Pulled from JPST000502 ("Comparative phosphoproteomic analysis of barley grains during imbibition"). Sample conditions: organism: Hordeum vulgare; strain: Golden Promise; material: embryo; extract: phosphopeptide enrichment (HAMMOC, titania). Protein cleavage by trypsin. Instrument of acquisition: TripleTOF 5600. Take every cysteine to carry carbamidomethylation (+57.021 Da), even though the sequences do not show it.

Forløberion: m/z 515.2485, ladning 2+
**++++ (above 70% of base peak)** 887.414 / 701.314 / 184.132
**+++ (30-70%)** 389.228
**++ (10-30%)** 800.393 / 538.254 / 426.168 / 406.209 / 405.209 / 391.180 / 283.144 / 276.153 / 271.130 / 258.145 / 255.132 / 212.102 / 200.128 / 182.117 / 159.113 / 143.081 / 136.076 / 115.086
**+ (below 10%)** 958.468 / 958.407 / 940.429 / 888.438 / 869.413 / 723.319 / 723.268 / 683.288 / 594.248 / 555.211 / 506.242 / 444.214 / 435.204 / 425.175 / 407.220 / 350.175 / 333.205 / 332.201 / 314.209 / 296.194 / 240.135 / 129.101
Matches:
  AASVYFDEK	confident
Modified residues: none; Molecular formula: C47H68N10O16; Theoretical neutral mass: 1028.4815 Da; Precursor neutral mass: 1028.482 Da
Matched peaks: y5 = 701.314; y7 = 887.414; y4 = 538.254; y2-H2O = 258.145; Y immonium = 136.076; a2 = 115.086; y2 = 276.153; b3-H2O = 212.102; y6 = 800.393; b2 = 143.081; y3 = 391.180; internal-YFD = 426.168; y1-H2O = 129.101; precursor-H2O++ = 506.242; y7-H2O++ = 435.204; y8 = 958.468; y7-H2O = 869.413; y7++ = 444.214; internal-YFDE = 555.211; y8-H2O = 940.429